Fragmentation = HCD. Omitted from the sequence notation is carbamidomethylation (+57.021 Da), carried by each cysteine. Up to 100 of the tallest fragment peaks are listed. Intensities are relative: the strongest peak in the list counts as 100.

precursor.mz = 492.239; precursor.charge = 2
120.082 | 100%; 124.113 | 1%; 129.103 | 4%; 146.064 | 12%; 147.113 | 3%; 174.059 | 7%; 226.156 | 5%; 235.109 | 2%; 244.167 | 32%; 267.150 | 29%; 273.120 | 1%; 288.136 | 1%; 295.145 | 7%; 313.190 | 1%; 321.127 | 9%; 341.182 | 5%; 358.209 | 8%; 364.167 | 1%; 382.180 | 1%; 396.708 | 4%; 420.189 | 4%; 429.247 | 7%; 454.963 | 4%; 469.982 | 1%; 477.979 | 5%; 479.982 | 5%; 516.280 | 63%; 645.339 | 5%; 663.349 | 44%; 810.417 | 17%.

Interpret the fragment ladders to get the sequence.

The precursor at m/z 492.239, charge 2+, has a neutral mass of 982.463 Da.

y ions, from the C-terminus, starting at water plus a proton (19.018):
y1 147.113: +128.095 = K
y2 244.167: +97.054 = P
y3 358.209: +114.042 = N
y4 429.247: +71.038 = A
y5 516.280: +87.033 = S
y6 663.349: +147.069 = F
y7 810.417: +147.068 = F
What is left from the last y ion to MH+: 173.05 = M with the terminal +42.01

b series read N-terminus first; origin at a proton (1.007):
b1 174.059: +173.052 = M with the terminal +42.01
b2 321.127: +147.068 = F

The spectrum is assigned to [Acetyl]-MFFSANPK, calculated mass 982.458 Da.

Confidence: very strong
Assignments: 120.082 -> imm. F | 129.103 -> y_1-H2O+ | 146.064 -> a_1+ | 147.113 -> y_1+ | 174.059 -> b_1+ | 226.156 -> y_2-H2O+ | 235.109 -> int. FS | 244.167 -> y_2+ | 267.150 -> int. FF-CO | 273.120 -> int. SAN | 295.145 -> int. FF | 321.127 -> b_2+ | 341.182 -> y_3-NH3+ | 358.209 -> y_3+ | 364.167 -> int. FFS-H2O | 382.180 -> int. FFS | 396.708 -> y_7-H2O++ | 420.189 -> int. FSAN | 429.247 -> y_4+ | 516.280 -> y_5+ | 645.339 -> y_6-H2O+ | 663.349 -> y_6+ | 810.417 -> y_7+